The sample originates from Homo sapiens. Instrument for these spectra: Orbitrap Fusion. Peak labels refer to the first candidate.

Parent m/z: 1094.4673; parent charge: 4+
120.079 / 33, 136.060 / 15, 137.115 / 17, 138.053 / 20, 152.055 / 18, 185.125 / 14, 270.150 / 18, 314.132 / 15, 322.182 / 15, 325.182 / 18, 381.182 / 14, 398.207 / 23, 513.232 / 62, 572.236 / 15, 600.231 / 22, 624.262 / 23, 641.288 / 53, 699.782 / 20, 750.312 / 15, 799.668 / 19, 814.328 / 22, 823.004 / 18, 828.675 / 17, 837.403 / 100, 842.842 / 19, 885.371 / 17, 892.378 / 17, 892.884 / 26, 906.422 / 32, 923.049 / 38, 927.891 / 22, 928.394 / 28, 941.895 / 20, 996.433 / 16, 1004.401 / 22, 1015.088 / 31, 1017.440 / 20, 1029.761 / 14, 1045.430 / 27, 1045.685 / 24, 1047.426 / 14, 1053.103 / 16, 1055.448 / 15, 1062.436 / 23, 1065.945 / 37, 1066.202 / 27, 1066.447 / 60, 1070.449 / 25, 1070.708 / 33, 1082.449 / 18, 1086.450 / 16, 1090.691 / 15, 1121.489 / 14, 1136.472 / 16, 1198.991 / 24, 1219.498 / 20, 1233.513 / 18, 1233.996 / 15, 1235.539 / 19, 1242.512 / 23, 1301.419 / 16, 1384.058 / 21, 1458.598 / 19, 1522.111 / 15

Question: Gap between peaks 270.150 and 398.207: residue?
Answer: The distance between the peaks is 128.057, which fits the residue mass of glutamine (Q), 128.059.

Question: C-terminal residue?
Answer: K = lysine.

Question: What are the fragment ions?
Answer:
270.150  y2
398.207  y3
513.232  y4
641.288  y5
837.403  y7
1004.401  y8
1219.498  y10
600.231  b5
699.782  b12++
750.312  b13++
814.328  b14++
842.842  b15++
892.378  b16++
927.891  b17++
1065.945  b19++
1198.991  b21++
799.668  b21+++
1242.512  b22++
828.675  b22+++
1384.058  b25++
923.049  b25+++
137.115  y1-H2O
381.182  y3-NH3
624.262  y5-NH3
906.422  y8-H3PO4
1235.539  y11-H3PO4
1045.430  y18-H2O++
1233.513  b22-H2O++
1233.996  b22-NH3++
572.236  a5
314.132  internal-ESP
325.182  internal-PVQ
120.079  imm(F)
892.884  b16++ isotope
928.394  b17++ isotope
1066.447  b19++ isotope

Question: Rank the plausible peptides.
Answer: GEFEHSETR[Label:13C(6)15N(4)]EGETQGVAFEHESPADFQNSQS[Phospho]PVQDQDK[Label:13C(6)15N(2)], probable, 95%

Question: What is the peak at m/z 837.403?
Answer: m/z: 837.403 | Ion: y7 | Description: the last 7 residues (PVQDQDK), charge 1+

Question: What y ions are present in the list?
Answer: y2, y3, y4, y5, y7, y8 and y10.

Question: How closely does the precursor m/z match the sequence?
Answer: That is an error of +0.5 ppm, since the calculated m/z is 1094.4667.

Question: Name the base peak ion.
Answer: m/z 837.403 corresponds to y7, i.e. the last 7 residues (PVQDQDK), charge 1+.